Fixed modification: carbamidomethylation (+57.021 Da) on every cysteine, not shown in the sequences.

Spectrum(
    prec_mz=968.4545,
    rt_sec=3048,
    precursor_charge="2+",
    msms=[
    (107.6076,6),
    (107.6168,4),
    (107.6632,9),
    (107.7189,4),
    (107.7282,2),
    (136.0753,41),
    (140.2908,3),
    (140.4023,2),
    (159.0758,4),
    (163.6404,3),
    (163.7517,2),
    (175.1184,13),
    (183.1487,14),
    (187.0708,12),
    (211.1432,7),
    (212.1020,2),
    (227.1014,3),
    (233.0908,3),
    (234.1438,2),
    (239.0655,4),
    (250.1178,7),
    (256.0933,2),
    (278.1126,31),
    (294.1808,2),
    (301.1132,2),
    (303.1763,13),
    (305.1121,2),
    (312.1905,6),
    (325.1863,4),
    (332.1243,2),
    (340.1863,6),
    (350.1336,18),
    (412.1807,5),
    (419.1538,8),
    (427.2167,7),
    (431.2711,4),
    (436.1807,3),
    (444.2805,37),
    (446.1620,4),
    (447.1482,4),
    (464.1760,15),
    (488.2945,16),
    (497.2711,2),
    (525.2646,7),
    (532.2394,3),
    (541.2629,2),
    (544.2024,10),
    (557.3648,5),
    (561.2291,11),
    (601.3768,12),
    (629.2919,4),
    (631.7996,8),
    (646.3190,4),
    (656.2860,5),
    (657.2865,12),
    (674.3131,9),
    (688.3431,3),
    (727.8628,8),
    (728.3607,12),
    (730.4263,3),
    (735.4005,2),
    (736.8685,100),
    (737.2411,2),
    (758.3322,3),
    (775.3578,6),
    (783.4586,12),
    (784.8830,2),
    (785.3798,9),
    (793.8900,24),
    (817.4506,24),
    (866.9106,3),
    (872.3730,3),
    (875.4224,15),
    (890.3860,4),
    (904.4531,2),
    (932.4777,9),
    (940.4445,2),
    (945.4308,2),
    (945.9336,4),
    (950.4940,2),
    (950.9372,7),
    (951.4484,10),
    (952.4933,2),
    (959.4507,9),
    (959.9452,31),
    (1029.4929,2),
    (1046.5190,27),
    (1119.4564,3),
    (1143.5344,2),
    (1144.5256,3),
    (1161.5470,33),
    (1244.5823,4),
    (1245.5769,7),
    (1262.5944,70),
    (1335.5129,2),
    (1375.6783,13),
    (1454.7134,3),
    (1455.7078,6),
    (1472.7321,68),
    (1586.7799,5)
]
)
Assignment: GEYNPITDNDSELGKQR (99%)
PTMs: none
Molecular formula: C80H126N24O32
Calculated mass: 1934.8970 Da
Share of listed intensity explained: 82%
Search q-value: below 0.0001
Neutral mass: 1934.894 Da
Labelled peaks: 175.12 y(1); 303.18 y(2); 431.27 y(3); 488.29 y(4); 601.38 y(5); 817.45 y(7); 932.48 y(8); 1046.52 y(9); 1161.55 y(10); 1262.59 y(11); 631.80 y(11) 2+; 1375.68 y(12); 688.34 y(12) 2+; 1472.73 y(13); 736.87 y(13) 2+; 1586.78 y(14); 793.89 y(14) 2+; 875.42 y(15) 2+; 187.07 b(2); 350.13 b(3); 464.18 b(4); 561.23 b(5); 674.31 b(6); 775.36 b(7); 890.39 b(8); 1119.46 b(10); 1029.49 y(9)-NH3; 1143.53 y(10)-H2O; 1144.53 y(10)-NH3; 1244.58 y(11)-H2O; 1245.58 y(11)-NH3; 1454.71 y(13)-H2O; 1455.71 y(13)-NH3; 727.86 y(13)-H2O 2+; 728.36 y(13)-NH3 2+; 784.88 y(14)-H2O 2+; 785.38 y(14)-NH3 2+; 866.91 y(15)-NH3 2+; 332.12 b(3)-H2O; 446.16 b(4)-H2O; 447.15 b(4)-NH3; 544.20 b(5)-NH3; 657.29 b(6)-NH3; 758.33 b(7)-NH3; 872.37 b(8)-H2O; 159.08 a(2); 436.18 a(4); 646.32 a(6); 959.45 p-H2O 2+; 959.95 p-NH3 2+; 183.15 internal-PI-CO; 211.14 internal-PI; 212.10 internal-NP; 250.12 internal-YN-CO; 278.11 internal-YN; 294.18 internal-PIT-H2O; 312.19 internal-PIT; 325.19 internal-NPI; 427.22 internal-PITD; 541.26 internal-PITDN; 656.29 internal-PITDND; 136.08 imm. Y

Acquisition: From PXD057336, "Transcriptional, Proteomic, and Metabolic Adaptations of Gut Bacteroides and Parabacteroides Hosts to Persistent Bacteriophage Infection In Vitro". The proteins underwent trypsin digestion. The mass spectrometer used was Orbitrap Exploris 480, with HCD as the fragmentation method.